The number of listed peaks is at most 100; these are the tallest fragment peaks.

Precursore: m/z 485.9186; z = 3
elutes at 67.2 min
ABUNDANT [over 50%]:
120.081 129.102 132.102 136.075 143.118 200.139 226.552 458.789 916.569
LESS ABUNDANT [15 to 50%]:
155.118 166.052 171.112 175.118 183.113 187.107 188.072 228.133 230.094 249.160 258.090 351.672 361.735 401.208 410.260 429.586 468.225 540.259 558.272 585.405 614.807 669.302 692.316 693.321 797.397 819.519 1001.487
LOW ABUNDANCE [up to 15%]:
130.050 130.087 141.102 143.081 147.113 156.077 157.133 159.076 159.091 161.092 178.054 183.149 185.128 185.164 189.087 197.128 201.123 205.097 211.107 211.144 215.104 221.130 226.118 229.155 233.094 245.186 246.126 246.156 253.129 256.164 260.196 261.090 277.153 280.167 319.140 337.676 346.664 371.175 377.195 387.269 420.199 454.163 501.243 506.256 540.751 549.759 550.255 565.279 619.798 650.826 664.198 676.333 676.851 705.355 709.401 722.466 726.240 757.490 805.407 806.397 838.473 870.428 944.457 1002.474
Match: NILNGFKEYMAR - 0.99
Calculated monoisotopic mass: 1454.7340 Da; Mass error: -0.0 ppm; Share of listed intensity explained: 24%; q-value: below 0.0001; Observed mass: 1454.734 Da
Identified fragments:
m/z 200.139: a2
m/z 136.075: immonium Y
m/z 120.081: immonium F
m/z 175.118: y1
m/z 669.302: y5
m/z 558.272: y9++
m/z 540.259: y4
m/z 614.807: y10++
m/z 797.397: y6
m/z 228.133: b2
m/z 1001.487: y8
m/z 501.243: y8++
m/z 246.156: y2
m/z 944.457: y7
m/z 549.759: y9-NH3++
m/z 211.107: b2-NH3
m/z 377.195: y3
m/z 319.140: internal-NGF

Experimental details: Sample: Fervidobacterium pennivorans DSM 9078. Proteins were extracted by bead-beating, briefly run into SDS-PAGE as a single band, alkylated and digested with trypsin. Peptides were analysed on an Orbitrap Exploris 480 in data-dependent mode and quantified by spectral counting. Experimental condition: strain: DSM 9078; genome: CP003260. The digest was prepared with trypsin. MS instrument: Orbitrap Exploris 480.